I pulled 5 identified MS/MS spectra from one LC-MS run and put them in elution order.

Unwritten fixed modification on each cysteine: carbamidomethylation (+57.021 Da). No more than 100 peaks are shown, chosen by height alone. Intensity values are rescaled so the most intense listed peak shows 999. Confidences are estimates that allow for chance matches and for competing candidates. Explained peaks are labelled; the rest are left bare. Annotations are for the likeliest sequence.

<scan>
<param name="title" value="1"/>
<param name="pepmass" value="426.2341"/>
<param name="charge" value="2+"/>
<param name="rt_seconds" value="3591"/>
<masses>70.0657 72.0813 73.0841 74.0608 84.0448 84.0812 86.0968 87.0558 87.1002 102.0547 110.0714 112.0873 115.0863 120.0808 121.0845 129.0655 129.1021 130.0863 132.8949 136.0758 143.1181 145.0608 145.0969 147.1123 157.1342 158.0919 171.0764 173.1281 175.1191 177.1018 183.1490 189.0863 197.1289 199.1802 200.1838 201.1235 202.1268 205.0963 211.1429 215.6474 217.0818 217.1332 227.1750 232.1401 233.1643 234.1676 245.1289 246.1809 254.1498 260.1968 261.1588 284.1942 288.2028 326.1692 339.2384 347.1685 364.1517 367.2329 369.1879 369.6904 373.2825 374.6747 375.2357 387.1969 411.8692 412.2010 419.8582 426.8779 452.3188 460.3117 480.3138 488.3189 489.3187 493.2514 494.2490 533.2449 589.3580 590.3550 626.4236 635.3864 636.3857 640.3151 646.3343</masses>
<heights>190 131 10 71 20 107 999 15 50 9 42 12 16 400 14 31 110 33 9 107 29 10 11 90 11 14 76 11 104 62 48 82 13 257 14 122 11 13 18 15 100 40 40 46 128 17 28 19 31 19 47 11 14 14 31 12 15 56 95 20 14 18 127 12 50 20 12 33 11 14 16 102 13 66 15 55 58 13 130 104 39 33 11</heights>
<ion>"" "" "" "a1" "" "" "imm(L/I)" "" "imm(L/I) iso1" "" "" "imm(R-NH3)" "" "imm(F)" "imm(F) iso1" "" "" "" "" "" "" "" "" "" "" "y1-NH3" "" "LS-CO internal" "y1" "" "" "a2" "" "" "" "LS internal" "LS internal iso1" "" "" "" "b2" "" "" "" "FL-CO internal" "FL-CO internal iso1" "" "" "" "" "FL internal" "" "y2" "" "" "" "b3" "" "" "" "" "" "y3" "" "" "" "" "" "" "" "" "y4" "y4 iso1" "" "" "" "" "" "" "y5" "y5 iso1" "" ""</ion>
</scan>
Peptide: TDFLSLR
Confidence: near certain, 99%
Mass error: -1.4 ppm; Neutral mass: 850.454 Da

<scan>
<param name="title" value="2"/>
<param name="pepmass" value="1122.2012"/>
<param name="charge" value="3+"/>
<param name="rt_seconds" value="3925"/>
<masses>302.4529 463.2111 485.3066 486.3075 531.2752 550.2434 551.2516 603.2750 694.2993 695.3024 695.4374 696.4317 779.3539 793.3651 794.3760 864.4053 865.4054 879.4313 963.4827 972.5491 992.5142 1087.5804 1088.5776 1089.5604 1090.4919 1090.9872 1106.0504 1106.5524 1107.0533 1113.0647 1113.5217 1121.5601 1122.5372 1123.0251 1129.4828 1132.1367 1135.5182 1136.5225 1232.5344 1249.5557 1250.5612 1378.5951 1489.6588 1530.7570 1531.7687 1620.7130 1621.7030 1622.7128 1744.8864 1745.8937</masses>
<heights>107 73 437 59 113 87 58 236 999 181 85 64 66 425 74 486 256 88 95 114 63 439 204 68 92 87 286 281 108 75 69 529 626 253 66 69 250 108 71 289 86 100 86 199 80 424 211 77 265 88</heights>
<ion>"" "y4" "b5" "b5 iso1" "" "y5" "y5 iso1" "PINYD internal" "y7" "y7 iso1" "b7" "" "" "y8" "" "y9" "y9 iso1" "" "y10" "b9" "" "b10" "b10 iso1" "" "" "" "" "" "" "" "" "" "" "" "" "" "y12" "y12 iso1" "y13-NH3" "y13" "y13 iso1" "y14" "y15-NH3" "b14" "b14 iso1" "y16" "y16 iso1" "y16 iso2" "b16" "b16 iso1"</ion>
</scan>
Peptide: KVSGLPINYDPSCVTINQENGDVAVGSSSDNK
Confidence: very likely, 90%
Mass error: -2.1 ppm; Neutral mass: 3363.582 Da

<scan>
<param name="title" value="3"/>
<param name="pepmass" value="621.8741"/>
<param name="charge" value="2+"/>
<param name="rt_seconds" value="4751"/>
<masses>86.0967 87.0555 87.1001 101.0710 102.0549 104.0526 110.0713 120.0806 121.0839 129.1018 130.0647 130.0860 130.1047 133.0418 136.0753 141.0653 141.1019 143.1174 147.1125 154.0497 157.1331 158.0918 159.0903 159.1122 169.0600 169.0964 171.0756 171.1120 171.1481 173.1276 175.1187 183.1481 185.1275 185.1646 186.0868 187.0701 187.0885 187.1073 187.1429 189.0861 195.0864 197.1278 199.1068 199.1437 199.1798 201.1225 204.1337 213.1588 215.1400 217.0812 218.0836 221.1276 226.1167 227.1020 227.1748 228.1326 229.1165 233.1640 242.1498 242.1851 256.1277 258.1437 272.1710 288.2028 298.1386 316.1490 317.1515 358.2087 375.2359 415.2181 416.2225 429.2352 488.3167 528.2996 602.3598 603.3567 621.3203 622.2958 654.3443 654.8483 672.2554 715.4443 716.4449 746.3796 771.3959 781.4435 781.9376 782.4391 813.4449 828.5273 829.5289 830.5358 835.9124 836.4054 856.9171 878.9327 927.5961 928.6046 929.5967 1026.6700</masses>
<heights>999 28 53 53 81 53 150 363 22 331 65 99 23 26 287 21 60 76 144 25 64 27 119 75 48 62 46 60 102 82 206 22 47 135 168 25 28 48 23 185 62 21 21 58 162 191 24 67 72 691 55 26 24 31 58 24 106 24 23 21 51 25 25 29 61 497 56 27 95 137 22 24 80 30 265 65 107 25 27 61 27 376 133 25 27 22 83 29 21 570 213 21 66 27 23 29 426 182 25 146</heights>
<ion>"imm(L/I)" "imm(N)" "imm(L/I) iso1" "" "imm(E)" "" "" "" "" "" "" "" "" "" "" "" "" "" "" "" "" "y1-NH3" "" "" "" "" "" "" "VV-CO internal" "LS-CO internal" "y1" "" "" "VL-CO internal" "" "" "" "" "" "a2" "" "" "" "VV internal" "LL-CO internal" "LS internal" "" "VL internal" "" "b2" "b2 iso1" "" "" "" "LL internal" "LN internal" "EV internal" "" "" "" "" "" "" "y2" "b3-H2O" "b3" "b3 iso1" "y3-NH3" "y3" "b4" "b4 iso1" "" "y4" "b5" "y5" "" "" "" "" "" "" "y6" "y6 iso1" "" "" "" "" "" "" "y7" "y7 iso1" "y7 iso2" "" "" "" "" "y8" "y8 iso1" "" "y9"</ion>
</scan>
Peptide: SEVVLLNLSIR
Confidence: near certain, 99%
Mass error: -0.6 ppm; Neutral mass: 1241.734 Da

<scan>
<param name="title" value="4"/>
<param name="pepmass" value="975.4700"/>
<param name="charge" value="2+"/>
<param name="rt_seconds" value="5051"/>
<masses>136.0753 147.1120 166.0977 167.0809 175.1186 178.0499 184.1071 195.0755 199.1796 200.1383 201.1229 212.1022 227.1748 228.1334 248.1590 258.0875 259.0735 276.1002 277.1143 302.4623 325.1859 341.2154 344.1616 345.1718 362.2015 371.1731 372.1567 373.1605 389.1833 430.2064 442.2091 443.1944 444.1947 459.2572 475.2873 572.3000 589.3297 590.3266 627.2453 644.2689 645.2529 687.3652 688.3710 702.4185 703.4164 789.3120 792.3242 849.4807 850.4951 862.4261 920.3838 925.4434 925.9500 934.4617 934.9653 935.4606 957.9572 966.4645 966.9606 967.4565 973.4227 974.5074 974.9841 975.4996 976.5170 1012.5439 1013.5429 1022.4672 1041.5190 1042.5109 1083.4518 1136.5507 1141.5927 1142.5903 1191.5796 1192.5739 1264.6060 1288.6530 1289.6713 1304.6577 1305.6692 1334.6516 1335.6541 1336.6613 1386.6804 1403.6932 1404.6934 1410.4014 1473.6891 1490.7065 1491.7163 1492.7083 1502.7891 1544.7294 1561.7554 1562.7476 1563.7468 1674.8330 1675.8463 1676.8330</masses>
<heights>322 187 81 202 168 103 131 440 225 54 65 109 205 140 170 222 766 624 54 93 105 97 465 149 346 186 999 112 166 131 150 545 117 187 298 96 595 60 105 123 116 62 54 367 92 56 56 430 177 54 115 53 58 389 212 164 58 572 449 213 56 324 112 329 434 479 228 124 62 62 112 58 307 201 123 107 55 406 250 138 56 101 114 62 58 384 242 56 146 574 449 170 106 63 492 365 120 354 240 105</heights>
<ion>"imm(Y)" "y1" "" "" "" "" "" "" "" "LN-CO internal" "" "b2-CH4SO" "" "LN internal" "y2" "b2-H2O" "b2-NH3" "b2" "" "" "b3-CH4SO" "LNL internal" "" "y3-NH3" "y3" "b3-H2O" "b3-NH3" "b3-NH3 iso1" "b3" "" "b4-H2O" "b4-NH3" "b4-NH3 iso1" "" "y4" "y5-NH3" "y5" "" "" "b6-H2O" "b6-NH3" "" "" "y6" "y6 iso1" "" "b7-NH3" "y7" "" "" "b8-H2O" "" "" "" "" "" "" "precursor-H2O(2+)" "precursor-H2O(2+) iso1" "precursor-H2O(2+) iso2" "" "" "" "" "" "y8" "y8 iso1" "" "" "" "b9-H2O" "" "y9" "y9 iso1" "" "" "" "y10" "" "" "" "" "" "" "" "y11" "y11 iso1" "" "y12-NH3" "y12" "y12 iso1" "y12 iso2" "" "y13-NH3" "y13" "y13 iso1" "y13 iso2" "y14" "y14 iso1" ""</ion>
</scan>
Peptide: QM[Oxidation]IASDFEYFLNLNTK
Confidence: near certain, 99%
Mass error: +0.7 ppm; From protein: Cullin family profile domain-containing protein (100123007, A0A7M7HA55); Neutral mass: 1948.925 Da

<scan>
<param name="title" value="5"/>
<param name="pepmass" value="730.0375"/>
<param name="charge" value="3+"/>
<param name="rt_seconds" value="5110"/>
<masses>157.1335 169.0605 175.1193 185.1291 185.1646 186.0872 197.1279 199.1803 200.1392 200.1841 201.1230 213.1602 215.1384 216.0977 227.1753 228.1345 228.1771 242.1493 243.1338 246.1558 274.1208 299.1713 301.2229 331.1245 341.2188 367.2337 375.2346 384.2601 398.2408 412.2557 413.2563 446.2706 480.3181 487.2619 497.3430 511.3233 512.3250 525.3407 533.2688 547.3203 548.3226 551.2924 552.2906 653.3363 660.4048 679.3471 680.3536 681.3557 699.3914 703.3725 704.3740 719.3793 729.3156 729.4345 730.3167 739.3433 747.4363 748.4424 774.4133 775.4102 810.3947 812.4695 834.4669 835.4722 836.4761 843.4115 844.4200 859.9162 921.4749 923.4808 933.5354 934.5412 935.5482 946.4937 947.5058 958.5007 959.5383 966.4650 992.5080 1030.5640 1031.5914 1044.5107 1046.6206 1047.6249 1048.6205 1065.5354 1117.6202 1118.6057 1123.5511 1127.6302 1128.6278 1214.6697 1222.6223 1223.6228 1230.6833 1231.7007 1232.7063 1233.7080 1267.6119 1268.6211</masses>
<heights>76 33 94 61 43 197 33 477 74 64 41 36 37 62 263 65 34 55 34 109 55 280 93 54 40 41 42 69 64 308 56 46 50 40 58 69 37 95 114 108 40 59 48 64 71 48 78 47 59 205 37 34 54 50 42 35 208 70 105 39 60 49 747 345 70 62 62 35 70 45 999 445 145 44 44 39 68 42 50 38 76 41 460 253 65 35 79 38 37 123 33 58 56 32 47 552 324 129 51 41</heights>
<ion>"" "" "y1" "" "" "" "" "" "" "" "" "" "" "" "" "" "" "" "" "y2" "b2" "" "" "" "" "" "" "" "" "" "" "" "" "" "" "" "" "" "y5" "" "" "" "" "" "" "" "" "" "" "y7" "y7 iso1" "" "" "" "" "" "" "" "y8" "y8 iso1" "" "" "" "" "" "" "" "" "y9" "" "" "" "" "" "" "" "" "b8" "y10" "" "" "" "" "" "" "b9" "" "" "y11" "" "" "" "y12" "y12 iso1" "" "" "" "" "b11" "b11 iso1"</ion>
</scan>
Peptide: ICLLDDHVVMAFAGLTADAR
Confidence: very likely, 90%
Mass error: +4.1 ppm; From protein: Proteasome subunit alpha type (100116414, A0A7M7LJ13); Neutral mass: 2187.091 Da
Likely interfering peptide: LIGQIVSSITASLR/2 at m/z 729.44, with b2 227.1753, y3 375.2346, b4 412.2557, y4 446.2706, b5 525.3407, y5 547.3203, y6 660.4048, y7 747.4363, y8 834.4669, y9 933.5354, y10 1046.6206, y12 1231.7007

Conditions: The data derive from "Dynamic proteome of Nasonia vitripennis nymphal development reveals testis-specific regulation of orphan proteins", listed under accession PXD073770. organism=Nasonia vitripennis. Proteins were proteolysed with trypsin. The experiment used Q Exactive HF as its mass spectrometer.